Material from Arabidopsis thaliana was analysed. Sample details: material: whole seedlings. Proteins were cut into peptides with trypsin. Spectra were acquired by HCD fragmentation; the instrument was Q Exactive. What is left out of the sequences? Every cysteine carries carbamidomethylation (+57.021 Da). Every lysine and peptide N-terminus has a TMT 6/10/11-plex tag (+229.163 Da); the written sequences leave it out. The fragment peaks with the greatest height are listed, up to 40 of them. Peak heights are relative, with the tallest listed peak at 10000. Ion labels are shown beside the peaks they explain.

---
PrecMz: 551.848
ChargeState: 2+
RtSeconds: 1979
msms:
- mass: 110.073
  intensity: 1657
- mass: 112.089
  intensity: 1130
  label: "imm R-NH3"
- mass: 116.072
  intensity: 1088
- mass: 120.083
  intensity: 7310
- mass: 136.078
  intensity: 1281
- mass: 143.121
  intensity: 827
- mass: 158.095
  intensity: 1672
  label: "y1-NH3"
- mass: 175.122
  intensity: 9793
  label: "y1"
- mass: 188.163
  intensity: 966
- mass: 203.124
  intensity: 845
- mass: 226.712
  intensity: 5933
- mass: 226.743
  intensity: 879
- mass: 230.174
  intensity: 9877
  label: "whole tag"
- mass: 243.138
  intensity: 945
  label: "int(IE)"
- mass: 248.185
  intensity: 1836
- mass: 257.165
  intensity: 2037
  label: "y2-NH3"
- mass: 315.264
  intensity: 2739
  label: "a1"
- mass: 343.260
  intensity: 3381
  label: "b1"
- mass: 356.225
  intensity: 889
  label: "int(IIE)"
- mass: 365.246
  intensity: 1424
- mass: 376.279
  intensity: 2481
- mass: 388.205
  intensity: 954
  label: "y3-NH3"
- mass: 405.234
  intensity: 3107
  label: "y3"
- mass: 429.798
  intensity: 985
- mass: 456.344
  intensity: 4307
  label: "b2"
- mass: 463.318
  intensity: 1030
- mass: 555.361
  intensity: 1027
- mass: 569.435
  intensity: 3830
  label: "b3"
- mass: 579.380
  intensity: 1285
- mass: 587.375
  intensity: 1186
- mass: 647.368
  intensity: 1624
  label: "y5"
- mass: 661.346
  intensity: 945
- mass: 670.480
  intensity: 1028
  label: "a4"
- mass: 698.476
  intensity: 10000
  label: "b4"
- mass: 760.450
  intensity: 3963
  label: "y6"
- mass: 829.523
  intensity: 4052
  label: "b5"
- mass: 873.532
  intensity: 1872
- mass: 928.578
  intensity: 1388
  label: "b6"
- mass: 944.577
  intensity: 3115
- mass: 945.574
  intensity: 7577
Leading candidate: IIIEMVR (good, 90%)
Molecular formula: C47[13C]4H92N11[15N]O12S
Neutral mass: 1101.681 Da
Residues whose order the peaks leave open: none